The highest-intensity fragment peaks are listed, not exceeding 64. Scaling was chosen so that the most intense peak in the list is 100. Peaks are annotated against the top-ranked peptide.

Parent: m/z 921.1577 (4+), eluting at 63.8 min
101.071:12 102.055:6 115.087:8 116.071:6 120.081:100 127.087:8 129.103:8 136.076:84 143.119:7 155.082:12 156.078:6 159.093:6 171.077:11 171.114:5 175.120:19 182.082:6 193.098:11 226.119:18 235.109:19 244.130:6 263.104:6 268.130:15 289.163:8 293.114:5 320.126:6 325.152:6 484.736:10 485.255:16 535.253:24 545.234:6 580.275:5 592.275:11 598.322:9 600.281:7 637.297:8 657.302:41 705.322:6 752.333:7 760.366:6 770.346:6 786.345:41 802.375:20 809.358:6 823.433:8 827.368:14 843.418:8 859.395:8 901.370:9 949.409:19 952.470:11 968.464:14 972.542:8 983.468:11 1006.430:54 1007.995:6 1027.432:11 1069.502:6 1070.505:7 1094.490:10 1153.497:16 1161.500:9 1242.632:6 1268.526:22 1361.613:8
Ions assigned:
y1 +R 175.12
y3 +FY 485.26
y4 +D 600.28
y5 +G 657.30
y6 +E 786.35
y7 +Y 949.41
y8 +G 1006.43
y9 +F 1153.50
y10 +D 1268.53
y19²⁺ 1027.43
b6 545.23
b9 +GPA 770.35
b10 +G 827.37
b13 +PP(ox)G 1094.49
b16 +PP(ox)G 1361.61
b9-H2O 752.33
b10-H2O 809.36
int(GP-CO) 127.09
int(GP) 155.08
int(P(ox)G) 171.08
int(GPA) 226.12
int(DF-CO) 235.11
int(DF) 263.10
int(GPP(ox)) 268.13
int(YE) 293.11
int(DFG) 320.13
int(GPP(ox)G) 325.15
int(PP(ox)GPP(ox)G) 535.25
Q immonium 101.07
E immonium 102.06
F immonium 120.08
Y immonium 136.08
Candidate peptides:
1. GSQGSQGPAGPP(ox)GPP(ox)GPP(ox)GP(ox)PGPSGGGYDFGYEGDFYR: 20%
2. GSQGSQGPAGP(ox)PGPP(ox)GPP(ox)GPP(ox)GPSGGGYDFGYEGDFYR: 20%
3. other: 60%
Too few site-determining ions to place the modification firmly.

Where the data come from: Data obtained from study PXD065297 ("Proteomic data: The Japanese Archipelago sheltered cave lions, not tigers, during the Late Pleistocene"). Recorded for this sample: organism: Panthera tigris; material: bone; setting: modern museum specimen; extract: ammonium bicarbonate extraction, trypsin digestion. Digestion of the proteins employed trypsin. Peptides were fragmented with HCD and the spectra were recorded on Orbitrap Exploris 480.